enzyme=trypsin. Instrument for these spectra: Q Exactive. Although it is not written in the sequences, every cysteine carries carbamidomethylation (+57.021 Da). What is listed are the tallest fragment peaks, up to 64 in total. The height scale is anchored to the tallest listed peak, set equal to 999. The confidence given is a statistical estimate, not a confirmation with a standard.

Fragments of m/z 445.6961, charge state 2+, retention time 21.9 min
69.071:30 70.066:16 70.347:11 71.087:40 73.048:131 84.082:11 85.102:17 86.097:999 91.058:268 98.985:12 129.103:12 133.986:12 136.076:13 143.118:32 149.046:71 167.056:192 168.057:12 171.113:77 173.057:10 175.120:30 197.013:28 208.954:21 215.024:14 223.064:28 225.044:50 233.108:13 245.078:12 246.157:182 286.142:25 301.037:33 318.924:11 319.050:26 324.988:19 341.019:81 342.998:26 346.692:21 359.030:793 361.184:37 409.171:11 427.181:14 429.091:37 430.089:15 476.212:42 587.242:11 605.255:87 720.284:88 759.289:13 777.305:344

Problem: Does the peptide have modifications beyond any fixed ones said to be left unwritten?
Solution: Modifications to report: none.

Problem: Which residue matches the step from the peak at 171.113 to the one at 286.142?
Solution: The difference is 115.029, which corresponds to aspartate (D), residue mass 115.027.

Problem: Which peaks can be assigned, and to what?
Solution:
* 175.120 = y1 +R
* 246.157 = y2 +A
* 361.184 = y3 +D
* 476.212 = y4 +D
* 605.255 = y5 +E
* 720.284 = y6 +D
* 777.305 = y7 +G
* 171.113 = b2 +IG
* 286.142 = b3 +D
* 587.242 = y5-18
* 759.289 = y7-18
* 143.118 = a2
* 173.057 = int GD
* 245.078 = int DE
* 86.097 = imm(L/I)

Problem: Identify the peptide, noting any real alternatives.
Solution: IGDEDDAR (99%)

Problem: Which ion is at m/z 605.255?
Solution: m/z 605.255: y5, the last 5 residues (EDDAR), charge 1+.